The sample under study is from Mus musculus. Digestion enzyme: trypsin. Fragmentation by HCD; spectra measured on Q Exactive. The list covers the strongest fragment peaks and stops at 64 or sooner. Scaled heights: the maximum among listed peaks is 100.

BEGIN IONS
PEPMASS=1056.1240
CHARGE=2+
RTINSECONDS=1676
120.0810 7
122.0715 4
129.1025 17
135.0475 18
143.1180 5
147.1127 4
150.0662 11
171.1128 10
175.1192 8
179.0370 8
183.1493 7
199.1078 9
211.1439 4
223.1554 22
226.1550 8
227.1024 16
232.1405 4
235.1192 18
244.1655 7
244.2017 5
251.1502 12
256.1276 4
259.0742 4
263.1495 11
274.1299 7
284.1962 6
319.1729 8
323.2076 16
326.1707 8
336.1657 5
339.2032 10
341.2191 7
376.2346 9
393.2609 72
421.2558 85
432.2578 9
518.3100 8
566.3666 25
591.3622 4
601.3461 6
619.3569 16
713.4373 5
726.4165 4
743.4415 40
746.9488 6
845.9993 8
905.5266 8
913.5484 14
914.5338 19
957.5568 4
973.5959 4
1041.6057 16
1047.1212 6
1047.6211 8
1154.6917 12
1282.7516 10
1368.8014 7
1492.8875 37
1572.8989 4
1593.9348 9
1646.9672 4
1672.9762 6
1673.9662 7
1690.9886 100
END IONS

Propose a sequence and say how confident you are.
GILHPTPIQIQGIPTILSGR [firm]

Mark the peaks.
1690.99 -> y(16), 421.26 -> b(4), 393.26 -> a(4), 743.44 -> y(7), 1492.89 -> y(14), 223.16 -> LH-CO internal, 914.53 -> y(17)^2, 235.12 -> HP internal, 619.36 -> b(6), 1041.61 -> y(10), 913.55 -> y(9), 251.15 -> LH internal, 1154.69 -> y(11), 339.20 -> PIQ internal, 1282.75 -> y(12), 171.11 -> b(2), 432.26 -> y(4), 199.11 -> PT internal, 1593.93 -> y(15), 905.53 -> y(17)-H2O^2, 319.17 -> y(3), 1047.62 -> precursor-H2O^2 M+1, 846.00 -> y(16)^2, 175.12 -> y(1), 518.31 -> b(5), 183.15 -> PI-CO internal, 1368.80 -> b(13), 1673.97 -> y(16)-NH3, 284.20 -> b(3), 601.35 -> b(6)-H2O, 746.95 -> y(14)^2, 1047.12 -> precursor-H2O^2, 1672.98 -> y(16)-H2O, 336.17 -> HPT internal, 143.12 -> a(2), 211.14 -> PI internal, 232.14 -> y(2), 726.42 -> y(7)-NH3, 591.36 -> a(6), 957.56 -> b(9)